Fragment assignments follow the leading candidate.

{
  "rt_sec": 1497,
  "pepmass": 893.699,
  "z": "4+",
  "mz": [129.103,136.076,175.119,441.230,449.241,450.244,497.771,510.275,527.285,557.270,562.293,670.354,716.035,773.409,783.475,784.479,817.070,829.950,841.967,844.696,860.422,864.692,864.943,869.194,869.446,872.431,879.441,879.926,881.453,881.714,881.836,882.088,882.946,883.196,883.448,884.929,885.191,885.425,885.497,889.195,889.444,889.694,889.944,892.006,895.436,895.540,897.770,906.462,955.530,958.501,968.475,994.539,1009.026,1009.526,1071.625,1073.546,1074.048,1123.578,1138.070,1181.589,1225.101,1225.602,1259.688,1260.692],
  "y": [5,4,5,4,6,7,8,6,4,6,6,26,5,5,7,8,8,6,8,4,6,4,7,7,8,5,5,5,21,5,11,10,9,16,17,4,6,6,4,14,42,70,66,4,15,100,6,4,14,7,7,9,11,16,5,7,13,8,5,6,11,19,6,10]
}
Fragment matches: y1 +R 175.119 | y8(2+) 510.275 | y12(2+) 773.409 | y13(2+) +I 829.950 | y15(2+) +EQ 958.501 | y16(2+) +T 1009.026 | y17(2+) +E 1073.546 | y17(3+) 716.035 | y18(2+) +E 1138.070 | y19(2+) +S 1181.589 | y20(2+) +S 1225.101 | y20(3+) 817.070 | b4 557.270 | b5 +L 670.354 | b7 +PN 881.453 | b7(2+) 441.230 | b8 +L 994.539 | b8(2+) 497.771 | b9 +E 1123.578 | b9(2+) 562.293 | a1 129.103 | parent-H2O(4+) 889.195 | parent-NH3(4+) 889.444 | parent-NH3(4+)+i 889.694 | parent-NH3(4+)+2i 889.944 | y16(2+)+i 1009.526 | y17(2+)+i 1074.048 | y20(2+)+i 1225.602
Putative peptide: (+43.01)-IREDLPNLESSEETEQINKHFHNTLEHLR - 99%
Modifications: carbamylation on the N-terminus
Monoisotopic mass: 3570.7451 Da
Protein: Vacuolar protein sorting-associated protein 35 (VPS35, Q96QK1)
Observed mass: 3570.767 Da
Order taken from the database: I1-D4, P6-N7, E15-Q16, N18-F21, H22-L28

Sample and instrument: The sample was sourced from Homo sapiens. Sample conditions: clinical group: histologically normal; time: fetal; material: ovary; extract: basic reversed-phase peptide fractionation; method: basic reversed-phase fractionation, LTQ Orbitrap Velos; fraction: 23. Proteins were cut into peptides with trypsin. The experiment used HCD for fragmentation.